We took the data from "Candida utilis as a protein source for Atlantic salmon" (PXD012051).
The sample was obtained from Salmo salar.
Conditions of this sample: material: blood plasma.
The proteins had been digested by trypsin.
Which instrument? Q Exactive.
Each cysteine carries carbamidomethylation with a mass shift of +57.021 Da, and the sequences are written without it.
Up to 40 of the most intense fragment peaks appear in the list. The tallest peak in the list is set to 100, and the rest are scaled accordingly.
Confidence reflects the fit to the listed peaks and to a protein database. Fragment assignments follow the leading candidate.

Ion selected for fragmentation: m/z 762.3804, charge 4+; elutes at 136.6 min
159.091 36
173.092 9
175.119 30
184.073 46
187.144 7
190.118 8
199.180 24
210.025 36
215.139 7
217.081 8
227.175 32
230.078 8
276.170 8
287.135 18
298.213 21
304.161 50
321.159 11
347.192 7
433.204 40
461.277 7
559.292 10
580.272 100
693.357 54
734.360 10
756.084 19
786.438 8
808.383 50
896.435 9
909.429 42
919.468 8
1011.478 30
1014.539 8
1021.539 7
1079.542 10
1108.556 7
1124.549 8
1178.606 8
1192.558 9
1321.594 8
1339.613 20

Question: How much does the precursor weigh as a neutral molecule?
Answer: In daltons, 3045.492, from (m/z − 1.00728) × 4.

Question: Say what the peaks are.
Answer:
ion	m/z
y1	175.119
int. LT-CO	187.144
int. LI-CO	199.180
int. LT	215.139
int. TD	217.081
int. LI	227.175
int. DN	230.078
b2	276.170
y2-NH3	287.135
y2	304.161
y3	433.204
y4	580.272
y5	693.357
y12++	734.360
y6	808.383
y7	909.429
b8	1011.478
y9	1079.542
y10-H2O	1192.558
y11	1339.613

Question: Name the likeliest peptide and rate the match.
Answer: FKLEQSYDLIDNLKEMGLTDLFEER - 99%

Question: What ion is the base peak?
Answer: m/z 580.272 = y4; the last 4 residues (FEER), charge 1+.

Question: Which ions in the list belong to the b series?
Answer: b2 and b8.